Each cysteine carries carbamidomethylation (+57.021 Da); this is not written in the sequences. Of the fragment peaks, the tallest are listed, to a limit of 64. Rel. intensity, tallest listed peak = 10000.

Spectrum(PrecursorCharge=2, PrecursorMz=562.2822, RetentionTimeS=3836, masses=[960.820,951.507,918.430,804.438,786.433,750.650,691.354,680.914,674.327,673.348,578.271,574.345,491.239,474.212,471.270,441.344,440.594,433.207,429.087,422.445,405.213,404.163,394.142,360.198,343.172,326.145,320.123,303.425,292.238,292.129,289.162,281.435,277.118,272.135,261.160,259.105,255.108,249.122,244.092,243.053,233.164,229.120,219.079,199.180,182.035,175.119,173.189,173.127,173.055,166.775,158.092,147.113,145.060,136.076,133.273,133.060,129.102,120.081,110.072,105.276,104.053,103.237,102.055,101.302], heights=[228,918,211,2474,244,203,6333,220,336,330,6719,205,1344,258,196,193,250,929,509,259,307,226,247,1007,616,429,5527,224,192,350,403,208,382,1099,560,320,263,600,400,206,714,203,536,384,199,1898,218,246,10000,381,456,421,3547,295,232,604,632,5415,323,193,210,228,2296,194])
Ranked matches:
1. [Carbamyl]-EFLLSMANR: 99%
Modifications: carbamylation on the N-terminus; Monoisotopic mass: 1122.5492 Da; Precursor mass error: +0.6 ppm; Cleavages seen: 8 of 8
Ion assignments:
- 175.119: y1
- 289.162: y2
- 360.198: y3
- 491.239: y4
- 578.271: y5
- 691.354: y6
- 804.438: y7
- 951.507: y8
- 173.055: b1
- 320.123: b2
- 433.207: b3
- 158.092: y1-NH3
- 272.135: y2-NH3
- 343.172: y3-NH3
- 474.212: y4-NH3
- 673.348: y6-H2O
- 674.327: y6-NH3
- 786.433: y7-H2O
- 145.060: a1
- 292.129: a2
- 405.213: a3
- 219.079: internal SM
- 233.164: internal FL-CO
- 261.160: internal FL
- 102.055: immonium E
- 104.053: immonium M
- 120.081: immonium F

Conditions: The sample under study is from Homo sapiens. The protease here was trypsin. Fragmentation mode: HCD.